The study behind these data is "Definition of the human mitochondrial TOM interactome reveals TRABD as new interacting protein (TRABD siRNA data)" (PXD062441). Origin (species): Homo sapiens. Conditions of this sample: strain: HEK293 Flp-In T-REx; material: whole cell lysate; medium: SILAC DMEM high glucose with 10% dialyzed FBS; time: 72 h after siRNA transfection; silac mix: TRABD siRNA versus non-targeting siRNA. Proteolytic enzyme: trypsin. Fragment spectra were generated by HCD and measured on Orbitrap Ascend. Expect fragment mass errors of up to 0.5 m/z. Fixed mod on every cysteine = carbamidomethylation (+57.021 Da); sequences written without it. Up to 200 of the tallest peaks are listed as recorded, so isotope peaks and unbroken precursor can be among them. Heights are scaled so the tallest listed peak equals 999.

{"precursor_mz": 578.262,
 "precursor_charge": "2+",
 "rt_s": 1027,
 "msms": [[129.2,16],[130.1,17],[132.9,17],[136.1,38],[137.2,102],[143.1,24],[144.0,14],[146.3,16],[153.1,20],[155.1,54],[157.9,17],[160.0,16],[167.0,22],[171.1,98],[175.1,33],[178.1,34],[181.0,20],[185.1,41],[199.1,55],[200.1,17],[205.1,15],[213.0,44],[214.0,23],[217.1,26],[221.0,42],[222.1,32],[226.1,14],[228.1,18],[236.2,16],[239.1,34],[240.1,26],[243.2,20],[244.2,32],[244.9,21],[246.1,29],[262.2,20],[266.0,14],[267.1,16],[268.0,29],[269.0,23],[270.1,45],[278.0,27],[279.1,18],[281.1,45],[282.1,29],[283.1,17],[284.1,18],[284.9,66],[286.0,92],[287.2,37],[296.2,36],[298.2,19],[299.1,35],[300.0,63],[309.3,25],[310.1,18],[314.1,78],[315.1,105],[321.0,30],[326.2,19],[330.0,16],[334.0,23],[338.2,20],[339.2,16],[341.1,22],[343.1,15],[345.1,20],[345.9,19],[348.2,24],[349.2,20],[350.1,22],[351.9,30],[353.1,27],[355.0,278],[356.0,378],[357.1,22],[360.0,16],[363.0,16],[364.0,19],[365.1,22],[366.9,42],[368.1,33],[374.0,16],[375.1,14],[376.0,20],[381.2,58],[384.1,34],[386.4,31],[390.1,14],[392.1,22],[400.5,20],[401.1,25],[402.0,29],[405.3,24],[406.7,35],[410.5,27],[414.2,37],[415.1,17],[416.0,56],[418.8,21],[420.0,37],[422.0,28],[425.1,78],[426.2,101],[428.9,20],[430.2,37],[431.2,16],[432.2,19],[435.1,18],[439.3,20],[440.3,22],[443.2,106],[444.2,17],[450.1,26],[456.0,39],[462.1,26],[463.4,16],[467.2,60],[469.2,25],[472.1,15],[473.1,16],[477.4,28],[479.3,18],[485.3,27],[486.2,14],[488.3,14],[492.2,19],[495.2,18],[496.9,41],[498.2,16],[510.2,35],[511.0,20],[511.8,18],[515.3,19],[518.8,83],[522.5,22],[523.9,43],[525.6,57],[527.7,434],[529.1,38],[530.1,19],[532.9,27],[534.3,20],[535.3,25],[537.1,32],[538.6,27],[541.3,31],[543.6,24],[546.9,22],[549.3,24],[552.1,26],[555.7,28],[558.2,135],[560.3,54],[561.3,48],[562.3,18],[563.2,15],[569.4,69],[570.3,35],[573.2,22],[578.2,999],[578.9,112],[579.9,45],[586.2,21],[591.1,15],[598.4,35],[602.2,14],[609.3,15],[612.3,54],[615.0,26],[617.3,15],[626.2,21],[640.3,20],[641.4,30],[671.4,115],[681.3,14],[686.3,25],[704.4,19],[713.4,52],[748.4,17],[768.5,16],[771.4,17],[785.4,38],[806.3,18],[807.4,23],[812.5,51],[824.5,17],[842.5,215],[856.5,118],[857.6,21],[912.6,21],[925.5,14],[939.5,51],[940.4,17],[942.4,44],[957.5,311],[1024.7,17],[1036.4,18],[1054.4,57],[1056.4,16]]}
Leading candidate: TPDGNLDQCK(+8)
Confidence in the match: 0.99
Other possibilities: none found
PTMs: a heavy SILAC label on K10
Elemental formula: C39[13C]6H74N12[15N]2O19S
Monoisotopic mass: 1154.5117 Da
Species: Homo sapiens
Identified fragments: 137.2 y_1-H2O | 155.1 y_1 | 171.1 a_2 | 199.1 b_2 | 314.1 b_3 | 315.1 y_2 | 425.1 y_3-H2O | 426.2 y_3-NH3 | 443.2 y_3 | 444.2 y_3 M+1 | 467.2 b_5-H2O | 527.7 y_9^2+ | 558.2 y_4 | 569.4 p-H2O^2+ | 598.4 b_6 | 671.4 y_5 | 713.4 b_7 | 785.4 y_6 | 842.5 y_7 | 957.5 y_8 | 1036.4 y_9-H2O | 1054.4 y_9